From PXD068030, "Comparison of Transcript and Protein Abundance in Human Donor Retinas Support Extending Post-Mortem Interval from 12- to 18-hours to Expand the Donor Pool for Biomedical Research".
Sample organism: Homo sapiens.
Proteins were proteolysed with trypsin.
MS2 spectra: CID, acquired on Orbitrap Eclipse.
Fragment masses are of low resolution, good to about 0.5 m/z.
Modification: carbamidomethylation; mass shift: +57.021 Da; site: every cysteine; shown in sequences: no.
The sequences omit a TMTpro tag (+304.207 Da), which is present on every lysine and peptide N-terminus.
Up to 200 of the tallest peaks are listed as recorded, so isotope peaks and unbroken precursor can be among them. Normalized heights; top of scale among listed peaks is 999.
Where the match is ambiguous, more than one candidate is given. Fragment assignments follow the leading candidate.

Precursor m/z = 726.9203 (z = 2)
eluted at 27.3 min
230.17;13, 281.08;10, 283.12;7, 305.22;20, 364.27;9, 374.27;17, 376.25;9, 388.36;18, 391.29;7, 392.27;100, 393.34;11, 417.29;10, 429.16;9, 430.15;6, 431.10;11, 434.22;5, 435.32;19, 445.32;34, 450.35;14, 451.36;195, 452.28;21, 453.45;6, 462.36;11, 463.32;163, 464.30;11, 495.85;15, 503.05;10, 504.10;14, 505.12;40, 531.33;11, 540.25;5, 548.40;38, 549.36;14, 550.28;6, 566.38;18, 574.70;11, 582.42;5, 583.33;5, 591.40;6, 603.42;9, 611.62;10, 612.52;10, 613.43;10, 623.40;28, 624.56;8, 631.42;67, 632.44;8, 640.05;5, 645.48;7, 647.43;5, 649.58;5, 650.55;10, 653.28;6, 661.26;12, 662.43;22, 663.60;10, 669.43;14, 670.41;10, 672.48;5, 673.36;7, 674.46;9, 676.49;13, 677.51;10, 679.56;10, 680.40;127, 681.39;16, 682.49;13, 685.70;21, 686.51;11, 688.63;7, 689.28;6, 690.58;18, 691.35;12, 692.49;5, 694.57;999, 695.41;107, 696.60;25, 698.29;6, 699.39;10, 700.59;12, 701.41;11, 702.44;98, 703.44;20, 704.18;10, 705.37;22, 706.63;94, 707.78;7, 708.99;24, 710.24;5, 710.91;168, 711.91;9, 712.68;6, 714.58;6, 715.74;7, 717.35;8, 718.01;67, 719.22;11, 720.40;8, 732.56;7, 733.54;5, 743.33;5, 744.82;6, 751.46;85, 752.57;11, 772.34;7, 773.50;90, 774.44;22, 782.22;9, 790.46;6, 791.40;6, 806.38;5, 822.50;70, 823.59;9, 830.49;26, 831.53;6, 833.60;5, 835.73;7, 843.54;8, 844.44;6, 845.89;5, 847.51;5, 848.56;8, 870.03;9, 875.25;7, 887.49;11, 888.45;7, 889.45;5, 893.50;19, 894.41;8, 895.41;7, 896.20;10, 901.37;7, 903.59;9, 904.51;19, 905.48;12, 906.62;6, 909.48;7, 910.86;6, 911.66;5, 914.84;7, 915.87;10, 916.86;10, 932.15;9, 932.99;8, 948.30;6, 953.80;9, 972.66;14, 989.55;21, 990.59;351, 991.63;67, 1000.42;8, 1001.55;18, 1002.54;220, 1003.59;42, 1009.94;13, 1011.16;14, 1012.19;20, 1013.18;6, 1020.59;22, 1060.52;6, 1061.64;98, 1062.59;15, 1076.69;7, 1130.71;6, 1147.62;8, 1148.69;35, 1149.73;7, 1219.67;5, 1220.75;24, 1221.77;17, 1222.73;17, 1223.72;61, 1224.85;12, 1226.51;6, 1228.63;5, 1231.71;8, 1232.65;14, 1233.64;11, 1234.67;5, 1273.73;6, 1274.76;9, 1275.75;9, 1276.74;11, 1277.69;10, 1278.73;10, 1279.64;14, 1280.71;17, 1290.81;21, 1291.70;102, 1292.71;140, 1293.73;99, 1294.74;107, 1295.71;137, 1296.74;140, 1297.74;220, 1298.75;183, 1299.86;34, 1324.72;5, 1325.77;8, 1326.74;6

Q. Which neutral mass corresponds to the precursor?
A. Multiplying (m/z − 1.00728) by 2 gives a neutral mass of 1451.826 Da.

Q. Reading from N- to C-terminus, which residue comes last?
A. K, lysine.

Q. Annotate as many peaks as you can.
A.
y1 451.36
y3 623.40
y4 680.40
y5 751.46
y6 822.50
y8 990.59
y9 1061.64
b1 392.27
b2 463.32
b4 631.42
b5 702.44
b6 773.50
b7 830.49
b9 1002.54
y2-H2O 548.40
y4-H2O 662.43
b2-H2O 445.32
p-H2O^2+ 718.01
b1 isotope 393.34
y1 isotope 452.28
b2 isotope 464.30
y2-H2O isotope 549.36
y3 isotope 624.56
b4 isotope 632.44
y4-H2O isotope 663.60
y4 isotope 681.39
b5 isotope 703.44
y5 isotope 752.57
b6 isotope 774.44
y6 isotope 823.59
b7 isotope 831.53
y8 isotope 991.63
b9 isotope 1003.59
y9 isotope 1062.59

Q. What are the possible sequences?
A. SAPAAAGGDK, very high, 99%

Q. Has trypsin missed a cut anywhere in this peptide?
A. Zero.

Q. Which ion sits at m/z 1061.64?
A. m/z 1061.64 is identified as y9, representing the last 9 residues (APAAAGGDK), charge 1+.

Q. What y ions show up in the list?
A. y1, y3, y4, y5, y6, y8 and y9.

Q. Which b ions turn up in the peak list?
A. b1, b2, b4, b5, b6, b7 and b9.